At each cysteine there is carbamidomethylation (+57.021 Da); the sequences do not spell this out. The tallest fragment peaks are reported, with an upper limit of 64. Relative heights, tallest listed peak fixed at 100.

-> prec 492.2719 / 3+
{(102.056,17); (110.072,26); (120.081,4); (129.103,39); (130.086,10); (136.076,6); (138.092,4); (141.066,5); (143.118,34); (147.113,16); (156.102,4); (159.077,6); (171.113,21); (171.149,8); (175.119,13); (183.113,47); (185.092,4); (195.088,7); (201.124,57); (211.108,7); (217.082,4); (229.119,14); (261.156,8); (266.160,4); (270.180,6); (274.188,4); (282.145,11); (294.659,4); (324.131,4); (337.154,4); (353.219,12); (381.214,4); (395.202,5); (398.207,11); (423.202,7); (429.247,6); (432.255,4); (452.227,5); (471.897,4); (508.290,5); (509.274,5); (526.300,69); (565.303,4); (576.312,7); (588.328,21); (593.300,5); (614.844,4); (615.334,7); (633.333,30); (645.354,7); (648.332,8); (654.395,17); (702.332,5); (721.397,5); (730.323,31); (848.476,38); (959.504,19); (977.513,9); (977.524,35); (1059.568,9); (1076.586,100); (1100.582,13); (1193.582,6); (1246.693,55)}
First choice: EVAVVEGHKPPANK 0.99
Theoretical neutral mass: 1473.7940 Da; Mass error: -0.1 ppm; Source protein: Katanin p60 ATPase-containing subunit A1 (KATNA1, Q38CB9); Residues: 295-308; Order taken from the database: E1-V2, G7-H8, P11-A12
Annotation:
{(102.056,17) [a1]; (110.072,26) [imm(H)]; (120.081,4) [?]; (129.103,39) [y1-H2O]; (130.086,10) [y1-NH3]; (136.076,6) [?]; (138.092,4) [?]; (141.066,5) [?]; (143.118,34) [internal VA-CO]; (147.113,16) [y1]; (156.102,4) [?]; (159.077,6) [?]; (171.113,21) [internal VA]; (171.149,8) [?]; (175.119,13) [?]; (183.113,47) [?]; (185.092,4) [?]; (195.088,7) [internal GH]; (201.124,57) [a2]; (211.108,7) [b2-H2O]; (217.082,4) [?]; (229.119,14) [b2]; (261.156,8) [y2]; (266.160,4) [internal HK]; (270.180,6) [internal VAV]; (274.188,4) [?]; (282.145,11) [b3-H2O]; (294.659,4) [?]; (324.131,4) [internal EGH]; (337.154,4) [?]; (353.219,12) [?]; (381.214,4) [b4-H2O]; (395.202,5) [?]; (398.207,11) [?]; (423.202,7) [internal VEGH]; (429.247,6) [y4]; (432.255,4) [?]; (452.227,5) [internal EGHK]; (471.897,4) [?]; (508.290,5) [?]; (509.274,5) [y5-NH3]; (526.300,69) [y5]; (565.303,4) [?]; (576.312,7) [?]; (588.328,21) [y11^2+]; (593.300,5) [?]; (614.844,4) [y12-H2O^2+]; (615.334,7) [y12-NH3^2+]; (633.333,30) [?]; (645.354,7) [?]; (648.332,8) [?]; (654.395,17) [y6]; (702.332,5) [?]; (721.397,5) [?]; (730.323,31) [?]; (848.476,38) [y8]; (959.504,19) [y9-H2O]; (977.513,9) [y9]; (977.524,35) [?]; (1059.568,9) [y10-NH3]; (1076.586,100) [y10]; (1100.582,13) [?]; (1193.582,6) [?]; (1246.693,55) [y12]}

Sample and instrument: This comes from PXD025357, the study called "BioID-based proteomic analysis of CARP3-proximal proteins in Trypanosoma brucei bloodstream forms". Sample source (organism): Trypanosoma brucei. Sample conditions: material: cells; time: bloodstream form. Cleavage enzyme: trypsin. Analysis was carried out on Q Exactive. Charge deconvolution was applied to those fragments whose charge was readable.